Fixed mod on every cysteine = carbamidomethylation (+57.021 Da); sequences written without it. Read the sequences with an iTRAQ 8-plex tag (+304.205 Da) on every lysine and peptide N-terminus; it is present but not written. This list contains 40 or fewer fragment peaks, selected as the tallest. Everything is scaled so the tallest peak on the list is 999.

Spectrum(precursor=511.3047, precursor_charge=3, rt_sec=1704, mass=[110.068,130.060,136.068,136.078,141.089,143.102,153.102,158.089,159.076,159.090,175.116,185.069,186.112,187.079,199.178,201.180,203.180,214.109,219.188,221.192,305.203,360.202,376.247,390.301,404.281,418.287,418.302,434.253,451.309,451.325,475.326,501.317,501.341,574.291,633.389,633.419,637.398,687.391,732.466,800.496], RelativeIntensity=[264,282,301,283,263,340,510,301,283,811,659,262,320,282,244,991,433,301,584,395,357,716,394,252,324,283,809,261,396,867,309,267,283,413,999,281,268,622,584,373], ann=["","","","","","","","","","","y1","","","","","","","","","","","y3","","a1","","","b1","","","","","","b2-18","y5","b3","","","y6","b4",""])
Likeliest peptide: LTNVILVDANR, very strong, 99%
Calculated monoisotopic mass: 1530.9036 Da | Error: -7.4 ppm | Backbone bonds with an ion: 7 of 10 | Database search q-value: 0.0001

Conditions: The material is from Arachis hypogaea. Recorded for this sample: run type: fraction series; material: shell; extract: high-pH reversed-phase peptide fraction; itraq channels: mixed treatment conditions. enzyme=trypsin. What were the spectra measured on? TripleTOF 5600.